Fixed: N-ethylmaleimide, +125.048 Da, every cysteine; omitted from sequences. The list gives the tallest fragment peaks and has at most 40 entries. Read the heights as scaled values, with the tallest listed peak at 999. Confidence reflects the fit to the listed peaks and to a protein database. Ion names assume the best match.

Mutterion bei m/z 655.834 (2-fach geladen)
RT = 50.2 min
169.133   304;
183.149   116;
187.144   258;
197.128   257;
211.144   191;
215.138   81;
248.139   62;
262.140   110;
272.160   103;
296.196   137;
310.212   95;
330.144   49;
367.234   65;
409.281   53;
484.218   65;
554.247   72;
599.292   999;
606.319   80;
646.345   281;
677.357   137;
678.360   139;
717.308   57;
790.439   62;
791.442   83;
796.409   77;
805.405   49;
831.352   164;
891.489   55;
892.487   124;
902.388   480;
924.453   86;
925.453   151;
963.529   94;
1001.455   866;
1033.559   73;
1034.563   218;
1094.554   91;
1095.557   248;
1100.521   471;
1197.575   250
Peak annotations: 262.140 = y2 | 554.247 = y4 | 717.308 = y5 | 831.352 = y6 | 902.388 = y7 | 1001.455 = y8 | 1100.521 = y9 | 1197.575 = y10 | 599.292 = y10 2+ | 211.144 = b2 | 310.212 = b3 | 409.281 = b4 | 183.149 = a2 | 169.133 = int(PV-CO) | 197.128 = int(PV) | 296.196 = int(PVV) | 367.234 = int(PVVA)
Top hit: IPVVANYYEDK [medium]; alternatively LPVVANYYEDK [very low]
The I/L forms fit the peaks equally well.
Measured neutral mass: 1309.653 Da

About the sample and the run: Organisms in this study: Yarrowia lipolytica and Rhodotorula toruloides. Digest: trypsin. Tandem mass spectra were obtained by HCD.